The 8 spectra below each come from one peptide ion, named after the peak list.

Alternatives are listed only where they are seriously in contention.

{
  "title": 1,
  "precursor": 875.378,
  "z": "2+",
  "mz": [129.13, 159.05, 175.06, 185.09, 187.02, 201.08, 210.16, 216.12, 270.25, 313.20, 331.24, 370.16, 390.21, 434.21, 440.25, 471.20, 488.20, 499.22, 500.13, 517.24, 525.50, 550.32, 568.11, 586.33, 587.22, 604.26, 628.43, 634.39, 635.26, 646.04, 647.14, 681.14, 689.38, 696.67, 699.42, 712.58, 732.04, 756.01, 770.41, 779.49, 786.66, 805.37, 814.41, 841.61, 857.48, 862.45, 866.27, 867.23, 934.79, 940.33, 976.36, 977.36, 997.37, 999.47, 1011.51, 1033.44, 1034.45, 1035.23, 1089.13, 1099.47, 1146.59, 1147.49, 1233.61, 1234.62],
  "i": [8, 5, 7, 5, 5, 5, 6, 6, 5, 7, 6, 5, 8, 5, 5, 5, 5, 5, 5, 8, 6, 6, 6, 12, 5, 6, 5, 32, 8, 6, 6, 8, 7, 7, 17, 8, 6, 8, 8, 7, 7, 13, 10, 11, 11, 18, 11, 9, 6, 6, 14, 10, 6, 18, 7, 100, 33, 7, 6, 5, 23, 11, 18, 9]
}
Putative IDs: {"AGSDGESIGNC[+125.0477]PFSQR": "90%"}
Organism: Homo sapiens; Neutral mass: 1748.741 Da
Assignments: 175.06 -> y1 | 390.21 -> y3 | 634.39 -> y5 | 862.45 -> y6 | 976.36 -> y7 | 1033.44 -> y8 | 1146.59 -> y9 | 1233.61 -> y10 | 129.13 -> b2 | 216.12 -> b3 | 331.24 -> b4 | 517.24 -> b6 | 604.26 -> b7 | 313.20 -> b4-H2O | 370.16 -> b5-H2O | 499.22 -> b6-H2O | 586.33 -> b7-H2O | 699.42 -> b8-H2O | 1099.47 -> b11-NH3 | 689.38 -> a8 | 866.27 -> precursor-H2O^2 | 635.26 -> y5+i | 977.36 -> y7+i | 1034.45 -> y8+i | 1147.49 -> y9+i | 1234.62 -> y10+i

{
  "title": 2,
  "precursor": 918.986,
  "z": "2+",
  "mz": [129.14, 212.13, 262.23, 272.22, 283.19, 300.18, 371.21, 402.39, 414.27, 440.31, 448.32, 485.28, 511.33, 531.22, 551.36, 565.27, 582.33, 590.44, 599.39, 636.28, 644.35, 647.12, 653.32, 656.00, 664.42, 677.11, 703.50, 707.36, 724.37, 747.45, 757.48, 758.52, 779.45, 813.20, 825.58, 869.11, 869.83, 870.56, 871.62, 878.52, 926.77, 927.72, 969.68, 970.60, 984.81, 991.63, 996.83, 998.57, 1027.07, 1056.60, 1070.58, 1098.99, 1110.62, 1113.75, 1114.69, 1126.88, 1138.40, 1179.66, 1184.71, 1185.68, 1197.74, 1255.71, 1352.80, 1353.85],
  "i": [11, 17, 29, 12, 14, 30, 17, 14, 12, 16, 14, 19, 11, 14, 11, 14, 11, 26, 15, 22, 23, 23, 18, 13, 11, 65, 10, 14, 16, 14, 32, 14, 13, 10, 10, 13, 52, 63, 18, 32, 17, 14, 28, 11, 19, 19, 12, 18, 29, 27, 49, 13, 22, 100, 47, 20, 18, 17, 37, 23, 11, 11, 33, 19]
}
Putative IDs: {"AC[+125.0477]ANPAAGSVILLENLR": "90%"}
Organism: Homo sapiens; Neutral mass: 1835.957 Da
Assignments: 402.39 -> y3 | 531.22 -> y4 | 644.35 -> y5 | 757.48 -> y6 | 870.56 -> y7 | 969.68 -> y8 | 1056.60 -> y9 | 1113.75 -> y10 | 1184.71 -> y11 | 1255.71 -> y12 | 1352.80 -> y13 | 677.11 -> y13^2 | 300.18 -> b2 | 371.21 -> b3 | 485.28 -> b4 | 582.33 -> b5 | 653.32 -> b6 | 724.37 -> b7 | 565.27 -> b5-NH3 | 636.28 -> b6-NH3 | 707.36 -> b7-NH3 | 272.22 -> a2 | 758.52 -> y6+i | 871.62 -> y7+i | 970.60 -> y8+i | 1114.69 -> y10+i | 1185.68 -> y11+i | 1353.85 -> y13+i

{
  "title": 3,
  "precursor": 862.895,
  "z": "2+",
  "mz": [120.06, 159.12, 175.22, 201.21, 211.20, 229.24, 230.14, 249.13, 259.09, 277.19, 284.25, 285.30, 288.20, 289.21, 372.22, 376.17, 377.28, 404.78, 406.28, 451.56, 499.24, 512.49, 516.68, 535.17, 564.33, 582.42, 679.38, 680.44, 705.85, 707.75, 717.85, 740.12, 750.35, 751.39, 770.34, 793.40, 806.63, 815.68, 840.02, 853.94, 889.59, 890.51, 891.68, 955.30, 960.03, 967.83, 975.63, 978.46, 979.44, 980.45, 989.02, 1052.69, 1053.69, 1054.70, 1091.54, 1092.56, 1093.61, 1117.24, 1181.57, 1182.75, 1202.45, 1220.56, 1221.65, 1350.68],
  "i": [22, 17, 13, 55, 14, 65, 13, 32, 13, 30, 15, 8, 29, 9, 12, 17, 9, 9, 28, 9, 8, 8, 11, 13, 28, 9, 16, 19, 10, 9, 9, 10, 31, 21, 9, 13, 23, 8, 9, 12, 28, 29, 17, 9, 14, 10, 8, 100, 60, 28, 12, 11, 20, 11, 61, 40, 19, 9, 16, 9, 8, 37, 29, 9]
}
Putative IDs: {"VEFEELC[+125.0477]ADLFER": "90%"}
Organism: Homo sapiens; Neutral mass: 1723.775 Da
Assignments: 175.22 -> y1 | 564.33 -> y4 | 679.38 -> y5 | 750.35 -> y6 | 978.46 -> y7 | 1091.54 -> y8 | 1220.56 -> y9 | 229.24 -> b2 | 376.17 -> b3 | 211.20 -> b2-H2O | 201.21 -> a2 | 853.94 -> precursor-H2O^2 | 120.06 -> imm. F | 979.44 -> y7+i | 1092.56 -> y8+i | 1221.65 -> y9+i

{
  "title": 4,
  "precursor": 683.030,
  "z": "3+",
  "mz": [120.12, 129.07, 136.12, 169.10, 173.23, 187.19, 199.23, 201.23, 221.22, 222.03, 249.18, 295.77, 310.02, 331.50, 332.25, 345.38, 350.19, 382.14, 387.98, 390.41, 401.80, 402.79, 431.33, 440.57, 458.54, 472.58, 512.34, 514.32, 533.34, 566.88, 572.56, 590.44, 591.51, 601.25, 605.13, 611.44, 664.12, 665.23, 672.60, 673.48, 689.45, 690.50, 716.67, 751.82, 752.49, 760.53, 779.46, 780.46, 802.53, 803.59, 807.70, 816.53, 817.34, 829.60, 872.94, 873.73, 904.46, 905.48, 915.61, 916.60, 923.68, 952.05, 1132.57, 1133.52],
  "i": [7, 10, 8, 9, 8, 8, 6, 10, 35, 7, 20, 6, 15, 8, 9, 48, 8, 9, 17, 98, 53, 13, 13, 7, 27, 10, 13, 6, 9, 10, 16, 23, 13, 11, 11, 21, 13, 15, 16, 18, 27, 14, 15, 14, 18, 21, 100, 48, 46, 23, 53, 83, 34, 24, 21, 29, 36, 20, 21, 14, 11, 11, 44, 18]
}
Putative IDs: {"HRPQVAIIC[+125.0477]GSGLGGLTDK": "90%"}
Organism: Homo sapiens; Neutral mass: 2046.068 Da
Assignments: 533.34 -> y5 | 295.77 -> y6^2 | 760.53 -> y8 | 904.46 -> y10 | 1132.57 -> y11 | 566.88 -> y11^2 | 310.02 -> b5^2 | 689.45 -> b6 | 345.38 -> b6^2 | 802.53 -> b7 | 401.80 -> b7^2 | 915.61 -> b8 | 458.54 -> b8^2 | 572.56 -> b9^2 | 382.14 -> b9^3 | 173.23 -> y3-H2O^2 | 664.12 -> b12-H2O^2 | 590.44 -> y6 or a5 | 690.50 -> b6+i | 803.59 -> b7+i | 905.48 -> y10+i | 916.60 -> b8+i | 1133.52 -> y11+i

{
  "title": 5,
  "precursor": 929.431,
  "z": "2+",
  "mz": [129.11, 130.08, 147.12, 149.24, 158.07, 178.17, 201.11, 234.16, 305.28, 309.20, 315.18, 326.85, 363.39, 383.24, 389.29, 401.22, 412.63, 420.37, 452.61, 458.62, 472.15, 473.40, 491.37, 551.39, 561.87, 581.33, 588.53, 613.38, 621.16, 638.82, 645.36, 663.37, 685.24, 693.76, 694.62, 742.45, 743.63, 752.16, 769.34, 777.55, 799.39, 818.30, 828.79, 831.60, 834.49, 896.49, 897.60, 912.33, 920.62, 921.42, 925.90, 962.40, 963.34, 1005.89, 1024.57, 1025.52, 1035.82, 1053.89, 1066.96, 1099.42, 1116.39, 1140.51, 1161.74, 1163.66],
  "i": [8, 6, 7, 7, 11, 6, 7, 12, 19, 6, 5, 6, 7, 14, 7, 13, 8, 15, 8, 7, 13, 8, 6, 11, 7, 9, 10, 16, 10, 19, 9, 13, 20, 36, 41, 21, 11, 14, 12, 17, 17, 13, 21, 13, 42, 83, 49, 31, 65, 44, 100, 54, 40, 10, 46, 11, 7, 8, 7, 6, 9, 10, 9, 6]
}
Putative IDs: {"ATC[+125.0477]APQHGAPGPGPADASK": "90%"}
Organism: Homo sapiens; Neutral mass: 1856.847 Da
Assignments: 147.12 -> y1 | 234.16 -> y2 | 305.28 -> y3 | 420.37 -> y4 | 491.37 -> y5 | 588.53 -> y6 | 645.36 -> y7 | 742.45 -> y8 | 799.39 -> y9 | 896.49 -> y10 | 1024.57 -> y12 | 1161.74 -> y13 | 581.33 -> y13^2 | 693.76 -> y15^2 | 401.22 -> b3 | 472.15 -> b4 | 834.49 -> b7 | 962.40 -> b9 | 777.55 -> b16^2 | 129.11 -> y1-H2O | 383.24 -> b3-H2O | 551.39 -> b5-H2O | 1099.42 -> b11-NH3 | 920.62 -> precursor-H2O^2 | 743.63 -> y8+i | 897.60 -> y10+i | 963.34 -> b9+i | 1025.52 -> y12+i

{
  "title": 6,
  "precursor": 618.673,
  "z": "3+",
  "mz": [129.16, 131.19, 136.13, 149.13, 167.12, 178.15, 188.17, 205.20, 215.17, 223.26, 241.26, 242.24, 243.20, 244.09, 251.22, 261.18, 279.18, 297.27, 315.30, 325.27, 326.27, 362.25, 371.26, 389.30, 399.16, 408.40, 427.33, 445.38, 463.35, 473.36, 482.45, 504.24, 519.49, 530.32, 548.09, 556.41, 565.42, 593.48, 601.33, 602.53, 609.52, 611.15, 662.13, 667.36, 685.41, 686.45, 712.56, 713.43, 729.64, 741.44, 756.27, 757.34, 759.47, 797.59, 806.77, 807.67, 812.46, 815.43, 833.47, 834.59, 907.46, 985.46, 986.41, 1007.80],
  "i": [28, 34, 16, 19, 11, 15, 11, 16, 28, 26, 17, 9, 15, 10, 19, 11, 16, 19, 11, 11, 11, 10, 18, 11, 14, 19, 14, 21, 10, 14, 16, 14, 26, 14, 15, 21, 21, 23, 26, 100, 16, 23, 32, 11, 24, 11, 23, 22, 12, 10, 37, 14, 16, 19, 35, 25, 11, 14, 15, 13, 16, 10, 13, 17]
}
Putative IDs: {"ELTSTC[+125.0477]SPIISKPKPK": "90%"}
Organism: Homo sapiens; Neutral mass: 1852.997 Da
Assignments: 797.59 -> y7 | 1007.80 -> y9 | 548.09 -> y10^2 | 662.13 -> y11^2 | 712.56 -> y12^2 | 756.27 -> y13^2 | 806.77 -> y14^2 | 243.20 -> b2 | 215.17 -> a2

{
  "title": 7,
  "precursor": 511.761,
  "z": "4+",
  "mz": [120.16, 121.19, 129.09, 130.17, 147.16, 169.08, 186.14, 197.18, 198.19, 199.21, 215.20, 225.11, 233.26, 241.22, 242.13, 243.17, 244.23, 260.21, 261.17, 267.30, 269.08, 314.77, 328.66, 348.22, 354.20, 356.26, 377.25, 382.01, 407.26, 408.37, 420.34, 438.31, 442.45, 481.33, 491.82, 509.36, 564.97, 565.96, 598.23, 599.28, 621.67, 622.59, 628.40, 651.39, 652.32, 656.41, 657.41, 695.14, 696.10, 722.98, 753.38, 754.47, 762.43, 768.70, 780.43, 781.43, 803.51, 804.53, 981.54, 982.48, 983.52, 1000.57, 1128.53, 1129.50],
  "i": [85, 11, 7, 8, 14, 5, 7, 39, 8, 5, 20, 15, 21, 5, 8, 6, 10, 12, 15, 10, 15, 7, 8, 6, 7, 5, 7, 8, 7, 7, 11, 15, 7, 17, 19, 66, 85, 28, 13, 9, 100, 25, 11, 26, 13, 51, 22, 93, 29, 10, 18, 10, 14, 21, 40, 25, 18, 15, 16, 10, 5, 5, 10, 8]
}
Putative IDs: {"RPPSAFFLFC[+125.0477]SEHRPK": "90%"}
Organism: Homo sapiens; Neutral mass: 2043.015 Da
Assignments: 147.16 -> y1 | 244.23 -> y2 | 753.38 -> y6 | 981.54 -> y7 | 1128.53 -> y8 | 564.97 -> y8^2 | 621.67 -> y9^2 | 695.14 -> y10^2 | 768.70 -> y11^2 | 438.31 -> b4 | 509.36 -> b5 | 656.41 -> b6 | 328.66 -> b6^2 | 803.51 -> b7 | 130.17 -> y1-NH3 | 420.34 -> b4-H2O | 481.33 -> a5 | 628.40 -> a6 | 120.16 -> imm. F | 657.41 -> b6+i | 982.48 -> y7+i | 1129.50 -> y8+i

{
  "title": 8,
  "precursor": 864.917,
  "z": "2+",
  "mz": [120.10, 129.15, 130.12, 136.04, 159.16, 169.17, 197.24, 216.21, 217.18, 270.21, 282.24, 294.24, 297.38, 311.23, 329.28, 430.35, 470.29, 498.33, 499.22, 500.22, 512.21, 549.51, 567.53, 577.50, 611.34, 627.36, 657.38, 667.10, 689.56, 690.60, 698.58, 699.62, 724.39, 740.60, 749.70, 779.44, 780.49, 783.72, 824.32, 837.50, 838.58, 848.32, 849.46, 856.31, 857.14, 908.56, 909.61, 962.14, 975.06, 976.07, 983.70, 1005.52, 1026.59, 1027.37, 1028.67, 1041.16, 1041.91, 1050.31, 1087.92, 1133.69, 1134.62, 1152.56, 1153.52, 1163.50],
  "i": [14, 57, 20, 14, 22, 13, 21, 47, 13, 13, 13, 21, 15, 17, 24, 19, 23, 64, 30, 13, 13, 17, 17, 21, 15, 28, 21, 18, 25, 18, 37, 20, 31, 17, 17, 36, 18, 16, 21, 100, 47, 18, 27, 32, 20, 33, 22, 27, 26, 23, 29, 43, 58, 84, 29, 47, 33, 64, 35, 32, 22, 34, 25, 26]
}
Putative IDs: {"SKLTFSC[+125.0477]LGGSDNFK": "90%"}
Organism: Homo sapiens; Neutral mass: 1727.819 Da
Assignments: 294.24 -> y2 | 724.39 -> y7 | 837.50 -> y8 | 1152.56 -> y10 | 216.21 -> b2 | 329.28 -> b3 | 430.35 -> b4 | 577.50 -> b5 | 1005.52 -> b8 | 129.15 -> y1-H2O | 311.23 -> b3-H2O | 856.31 -> precursor-H2O^2 | 120.10 -> imm. F | 838.58 -> y8+i | 1153.52 -> y10+i

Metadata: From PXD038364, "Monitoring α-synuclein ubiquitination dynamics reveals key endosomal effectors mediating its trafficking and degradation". Sample from Homo sapiens. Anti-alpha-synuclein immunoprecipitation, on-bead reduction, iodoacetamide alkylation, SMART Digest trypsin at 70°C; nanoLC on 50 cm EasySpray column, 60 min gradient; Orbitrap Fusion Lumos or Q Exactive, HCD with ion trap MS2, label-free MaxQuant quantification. The protein sample was treated with trypsin for digestion. MS2 resolution: low (0.5 m/z tolerance).